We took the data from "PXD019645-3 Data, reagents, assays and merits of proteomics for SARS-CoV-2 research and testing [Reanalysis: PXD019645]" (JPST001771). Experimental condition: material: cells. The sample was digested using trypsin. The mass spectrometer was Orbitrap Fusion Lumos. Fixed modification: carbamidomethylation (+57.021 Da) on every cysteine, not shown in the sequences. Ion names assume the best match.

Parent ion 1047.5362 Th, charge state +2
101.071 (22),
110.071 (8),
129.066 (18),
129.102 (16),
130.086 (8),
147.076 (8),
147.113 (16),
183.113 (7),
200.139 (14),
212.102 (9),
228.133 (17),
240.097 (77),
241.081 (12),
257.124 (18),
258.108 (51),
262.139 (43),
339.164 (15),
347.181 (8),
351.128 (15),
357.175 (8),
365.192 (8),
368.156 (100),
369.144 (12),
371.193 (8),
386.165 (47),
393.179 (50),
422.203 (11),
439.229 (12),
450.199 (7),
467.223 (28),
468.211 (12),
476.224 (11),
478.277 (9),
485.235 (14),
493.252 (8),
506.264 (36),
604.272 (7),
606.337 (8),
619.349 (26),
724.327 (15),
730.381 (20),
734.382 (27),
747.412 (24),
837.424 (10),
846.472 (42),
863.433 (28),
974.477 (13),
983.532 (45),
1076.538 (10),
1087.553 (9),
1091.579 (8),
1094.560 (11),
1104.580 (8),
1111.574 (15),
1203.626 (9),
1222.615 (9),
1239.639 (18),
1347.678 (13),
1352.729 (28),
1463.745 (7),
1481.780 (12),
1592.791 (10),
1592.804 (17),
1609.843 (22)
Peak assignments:
mz,ion
147.113,y1 +K
262.139,y2 +D
393.179,y3 +M
506.264,y4 +L
619.349,y5 +L
747.412,y6 +Q
846.472,y7 +V
983.532,y8 +H
1111.574,y9 +Q
1239.639,y10 +Q
1352.729,y11 +L
1481.780,y12 +E
1609.843,y13 +Q
258.108,b2 +EQ
386.165,b3 +Q
485.235,b4 +V
1347.678,b11
974.477,b16++
129.102,y1-H2O
130.086,y1-NH3
730.381,y6-NH3
1094.560,y9-NH3
1222.615,y10-NH3
1463.745,y12-H2O
1592.804,y13-NH3
240.097,b2-H2O
241.081,b2-NH3
368.156,b3-H2O
369.144,b3-NH3
467.223,b4-H2O
468.211,b4-NH3
724.327,b6-H2O
200.139,int(QV-CO)
228.133,int(QV)
257.124,int(QQ)
339.164,int(VQE-H2O)
357.175,int(VQE)
365.192,int(QHV)
371.193,int(QEL)
478.277,int(HVQL)
493.252,int(QQHV)
101.071,imm. Q
110.071,imm. H
Assignment: EQQVQELQQHVQLLMDK [secure]
Modifications: none; Monoisotopic mass: 2093.0575 Da; Error: +0.1 ppm; Matched intensity: 80%; Cleavages seen: 15 of 16; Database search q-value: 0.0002; Order not fixed by the main ion series: E1-Q2